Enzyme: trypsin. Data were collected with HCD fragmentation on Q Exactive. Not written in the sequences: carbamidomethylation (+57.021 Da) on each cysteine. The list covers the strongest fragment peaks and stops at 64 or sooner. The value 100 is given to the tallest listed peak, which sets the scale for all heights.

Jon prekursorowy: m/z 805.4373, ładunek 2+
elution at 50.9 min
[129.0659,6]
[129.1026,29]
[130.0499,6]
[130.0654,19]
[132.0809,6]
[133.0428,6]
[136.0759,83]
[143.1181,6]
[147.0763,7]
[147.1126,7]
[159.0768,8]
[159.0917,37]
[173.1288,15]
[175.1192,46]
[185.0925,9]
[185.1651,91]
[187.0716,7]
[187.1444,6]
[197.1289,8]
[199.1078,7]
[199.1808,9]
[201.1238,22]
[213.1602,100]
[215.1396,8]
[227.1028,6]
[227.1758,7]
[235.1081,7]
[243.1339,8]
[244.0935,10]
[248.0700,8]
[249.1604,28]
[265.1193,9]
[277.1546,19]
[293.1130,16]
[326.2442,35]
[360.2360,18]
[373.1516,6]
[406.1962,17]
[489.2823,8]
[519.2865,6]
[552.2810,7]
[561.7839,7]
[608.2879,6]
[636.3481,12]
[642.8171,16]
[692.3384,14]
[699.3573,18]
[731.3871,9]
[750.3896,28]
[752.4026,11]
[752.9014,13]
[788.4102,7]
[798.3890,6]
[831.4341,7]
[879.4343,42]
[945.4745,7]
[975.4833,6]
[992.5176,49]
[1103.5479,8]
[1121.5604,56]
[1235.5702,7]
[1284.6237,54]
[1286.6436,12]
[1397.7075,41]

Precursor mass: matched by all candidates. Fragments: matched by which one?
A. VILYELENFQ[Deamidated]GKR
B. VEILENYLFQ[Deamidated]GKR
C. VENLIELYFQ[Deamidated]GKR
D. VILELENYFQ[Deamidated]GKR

A, VILYELENFQ[Deamidated]GKR.

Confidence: 99%
Annotated peaks: Imm-Y = 136.0759, int(Q[Deamidated]G-CO) = 159.0768, y1 = 175.1192, a2 = 185.1651, int(Q[Deamidated]G) = 187.0716, int(IL-CO) = 199.1808, b2 = 213.1602, int(EL-CO) = 215.1396, int(IL) = 227.1758, int(EL) = 243.1339, int(EN) = 244.0935, int(LY-CO) = 249.1604, int(YE-CO) = 265.1193, int(LY) = 277.1546, int(YE) = 293.1130, b3 = 326.2442, y3 = 360.2360, int(LYE) = 406.1962, y4 = 489.2823, y9-H2O++ = 552.2810, y5 = 636.3481, y10++ = 642.8171, y11++ = 699.3573, y6 = 750.3896, y7 = 879.4343, y8-NH3 = 975.4833, y8 = 992.5176, y9-H2O = 1103.5479, y9 = 1121.5604, y10 = 1284.6237, y11 = 1397.7075